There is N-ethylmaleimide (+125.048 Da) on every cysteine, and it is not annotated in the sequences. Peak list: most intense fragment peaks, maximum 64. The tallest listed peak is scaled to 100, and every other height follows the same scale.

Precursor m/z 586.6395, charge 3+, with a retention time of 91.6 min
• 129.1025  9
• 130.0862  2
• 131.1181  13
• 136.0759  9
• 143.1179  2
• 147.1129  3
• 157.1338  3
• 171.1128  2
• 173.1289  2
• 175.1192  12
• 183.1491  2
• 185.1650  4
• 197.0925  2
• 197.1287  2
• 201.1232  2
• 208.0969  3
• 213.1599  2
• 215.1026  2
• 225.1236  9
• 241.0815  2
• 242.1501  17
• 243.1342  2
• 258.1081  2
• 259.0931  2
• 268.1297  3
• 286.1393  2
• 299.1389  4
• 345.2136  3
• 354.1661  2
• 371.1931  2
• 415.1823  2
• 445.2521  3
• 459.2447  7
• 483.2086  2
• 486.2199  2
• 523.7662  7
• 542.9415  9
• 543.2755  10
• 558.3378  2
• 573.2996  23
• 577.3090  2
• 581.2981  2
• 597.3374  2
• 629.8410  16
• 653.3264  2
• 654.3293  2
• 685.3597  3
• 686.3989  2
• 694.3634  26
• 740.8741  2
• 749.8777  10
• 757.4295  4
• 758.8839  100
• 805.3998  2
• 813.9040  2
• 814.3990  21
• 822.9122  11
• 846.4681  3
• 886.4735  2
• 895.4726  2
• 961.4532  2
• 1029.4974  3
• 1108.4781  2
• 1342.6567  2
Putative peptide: LQEEIVETNERIER
Probability correct: 0.99
Mods: none | Chemical formula: C73H124N22O28 | Calculated mass: 1756.8955 Da | Bonds covered: 8 of 13 | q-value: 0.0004 | Protein's organism: Drosophila melanogaster | Neutral mass: 1756.897 Da
Peak annotations:
m/z 175.1192: y1
m/z 459.2447: y7^2
m/z 523.7662: y8^2
m/z 573.2996: y9^2
m/z 629.8410: y10^2
m/z 694.3634: y11^2
m/z 758.8839: y12^2
m/z 822.9122: y13^2
m/z 242.1501: b2
m/z 371.1931: b3
m/z 685.3597: y5-NH3
m/z 1029.4974: y8-NH3
m/z 749.8777: y12-H2O^2
m/z 813.9040: y13-H2O^2
m/z 814.3990: y13-NH3^2
m/z 225.1236: b2-NH3
m/z 354.1661: b3-NH3
m/z 483.2086: b4-NH3
m/z 185.1650: int. IV-CO
m/z 213.1599: int. IV
m/z 241.0815: int. EE-H2O
m/z 243.1342: int. EI
m/z 258.1081: int. QE
m/z 259.0931: int. EE

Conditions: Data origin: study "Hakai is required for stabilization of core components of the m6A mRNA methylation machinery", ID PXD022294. Sample species: Drosophila melanogaster. The sample: strain: S2R+; material: cells; genotype: control knockdown (lacZ dsRNA). Enzyme: trypsin. Instrument: Q Exactive Plus (fragmentation by HCD).